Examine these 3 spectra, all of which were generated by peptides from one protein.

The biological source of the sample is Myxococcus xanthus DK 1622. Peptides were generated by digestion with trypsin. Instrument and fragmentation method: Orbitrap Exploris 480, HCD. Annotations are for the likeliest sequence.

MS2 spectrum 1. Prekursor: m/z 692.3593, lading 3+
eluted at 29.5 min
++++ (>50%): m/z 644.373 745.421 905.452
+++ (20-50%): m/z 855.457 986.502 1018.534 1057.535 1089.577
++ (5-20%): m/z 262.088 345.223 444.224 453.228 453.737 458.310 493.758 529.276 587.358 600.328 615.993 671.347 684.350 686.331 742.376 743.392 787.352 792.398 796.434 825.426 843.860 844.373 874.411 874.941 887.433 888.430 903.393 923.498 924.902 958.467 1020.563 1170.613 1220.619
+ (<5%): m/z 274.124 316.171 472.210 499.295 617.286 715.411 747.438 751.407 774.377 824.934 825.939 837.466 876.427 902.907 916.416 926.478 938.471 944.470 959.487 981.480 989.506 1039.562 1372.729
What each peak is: 345.223 y3+; 458.310 y4+; 587.358 y5+; 644.373 y6+; 745.421 y7+; 905.452 y8+; 453.228 y8++; 1018.534 y9+; 1089.577 y10+; 1220.619 y11+; 499.295 b5+; 671.347 b7+; 742.376 b8+; 855.457 b9+; 986.502 b10+; 493.758 b10++; 1057.535 b11+; 529.276 b11++; 1170.613 b12+; 887.433 y8-H2O+; 888.430 y8-NH3+; 444.224 y8-H2O++; 262.088 internal C[Carbamidomethyl]T; 274.124 internal IC[Carbamidomethyl]; 316.171 internal AIM
What it could be:
1) GKVVDGDAIMAIC[Carbamidomethyl]TGELVAR, confident, 99%

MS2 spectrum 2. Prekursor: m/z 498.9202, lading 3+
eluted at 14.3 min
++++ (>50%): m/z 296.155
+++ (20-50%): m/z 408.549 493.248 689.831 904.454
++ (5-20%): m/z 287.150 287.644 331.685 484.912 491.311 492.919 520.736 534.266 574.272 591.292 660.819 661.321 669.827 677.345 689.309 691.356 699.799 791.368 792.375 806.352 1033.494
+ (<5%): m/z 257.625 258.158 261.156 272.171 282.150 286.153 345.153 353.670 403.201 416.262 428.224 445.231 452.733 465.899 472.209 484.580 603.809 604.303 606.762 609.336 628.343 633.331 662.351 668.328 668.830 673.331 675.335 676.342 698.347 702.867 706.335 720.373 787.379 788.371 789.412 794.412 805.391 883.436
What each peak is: 296.155 y4++; 706.335 y5+; 353.670 y5++; 805.391 y6+; 403.201 y6++; 534.266 y8++; 408.549 y9+++; 669.827 y10++; 698.347 y11++; 465.899 y11+++; 428.224 b4+; 591.292 b5+; 789.412 b7+; 904.454 b8+; 452.733 b8++; 1033.494 b9+; 660.819 b11++; 445.231 y3-NH3+; 287.150 y4-H2O++; 287.644 y4-NH3++; 689.309 y5-NH3+; 345.153 y5-NH3++; 787.379 y6-H2O+; 788.371 y6-NH3+; 603.809 y9-NH3++; 661.321 y10-NH3++; 689.831 y11-NH3++; 574.272 b5-NH3+; 673.331 b6-NH3+; 492.919 p-H2O+++; 493.248 p-NH3+++
What it could be:
1) VGDRYVVDEMRR, confident, 99%

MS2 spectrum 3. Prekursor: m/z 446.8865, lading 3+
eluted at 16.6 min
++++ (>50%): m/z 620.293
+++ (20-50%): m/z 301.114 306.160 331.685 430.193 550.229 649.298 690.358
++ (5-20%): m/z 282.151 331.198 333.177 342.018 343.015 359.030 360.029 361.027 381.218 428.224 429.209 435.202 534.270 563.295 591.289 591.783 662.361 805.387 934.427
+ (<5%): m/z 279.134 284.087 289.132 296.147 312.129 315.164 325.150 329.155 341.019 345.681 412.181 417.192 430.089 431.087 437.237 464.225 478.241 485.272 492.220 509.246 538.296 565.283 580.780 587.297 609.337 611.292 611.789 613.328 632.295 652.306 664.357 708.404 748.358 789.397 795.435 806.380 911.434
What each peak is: 306.160 y2+; 435.202 y3+; 550.229 y4+; 649.298 y5+; 325.150 y5++; 911.434 y7+; 534.270 y8++; 591.783 y9++; 620.293 y10++; 428.224 b4+; 591.289 b5+; 296.147 b5++; 690.358 b6+; 345.681 b6++; 289.132 y2-NH3+; 417.192 y3-H2O+; 611.292 y10-H2O++; 563.295 a5+; 662.361 a6+; 329.155 internal GDR; 492.220 internal GDRY; 611.789 y10-H2O++ isotope
What it could be:
1) VGDRYVVDEMR, confident, 99%
Likely co-fragmented peptide: VSVATVYR (2+), giving 538.296 y4+; 609.337 y5+; 708.404 y6+; 795.435 y7+

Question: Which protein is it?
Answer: Phosphoglucosamine mutase (glmM, Q1D498).

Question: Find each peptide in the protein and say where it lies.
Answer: GKVVDGDAIMAICTGELVAR (264-283), VGDRYVVDEMR (317-327), VGDRYVVDEMRR (317-328).

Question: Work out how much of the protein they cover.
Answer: 32/458 residues (7%).